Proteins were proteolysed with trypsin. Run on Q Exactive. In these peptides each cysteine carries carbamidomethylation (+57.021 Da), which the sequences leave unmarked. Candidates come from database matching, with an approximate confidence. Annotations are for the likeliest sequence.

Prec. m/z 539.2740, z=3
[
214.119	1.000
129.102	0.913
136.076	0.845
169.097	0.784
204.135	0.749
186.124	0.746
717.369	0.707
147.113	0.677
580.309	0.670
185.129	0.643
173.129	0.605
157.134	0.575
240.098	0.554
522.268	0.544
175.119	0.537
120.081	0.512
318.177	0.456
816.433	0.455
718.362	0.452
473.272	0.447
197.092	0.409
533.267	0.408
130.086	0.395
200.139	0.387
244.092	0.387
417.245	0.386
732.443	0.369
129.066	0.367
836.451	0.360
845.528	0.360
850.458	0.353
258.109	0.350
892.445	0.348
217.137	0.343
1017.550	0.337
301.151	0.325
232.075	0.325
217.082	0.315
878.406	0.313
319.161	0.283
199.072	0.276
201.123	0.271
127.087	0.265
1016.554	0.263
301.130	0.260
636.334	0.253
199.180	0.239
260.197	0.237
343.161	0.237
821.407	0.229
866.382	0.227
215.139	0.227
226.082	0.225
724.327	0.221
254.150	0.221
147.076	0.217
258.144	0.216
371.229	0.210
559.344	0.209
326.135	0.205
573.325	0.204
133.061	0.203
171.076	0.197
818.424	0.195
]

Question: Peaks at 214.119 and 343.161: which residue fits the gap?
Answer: Measured gap 129.042 versus residue mass 129.043: a match to glutamate (E).

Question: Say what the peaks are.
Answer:
ion	m/z
y1 +K	147.113
y2 +G	204.135
y3 +N	318.177
y4 +V	417.245
y5 +Y	580.309
y6 +H	717.369
y7 +V	816.433
y9 +SL	1016.554
b2 +VN	214.119
b3 +E	343.161
y1-H2O	129.102
y1-NH3	130.086
y3-NH3	301.151
b2-NH3	197.092
b3-NH3	326.135
a2	186.124
parent-H2O+++	533.267
imm Y	136.076

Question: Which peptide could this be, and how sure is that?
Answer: VNEQESLVHYVNGK
ID confidence: almost certain, 99%

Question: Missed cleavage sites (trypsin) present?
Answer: Count: 0.

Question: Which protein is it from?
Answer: Amine oxidase (mao, A0A8C4HZF0), residues 93 to 106.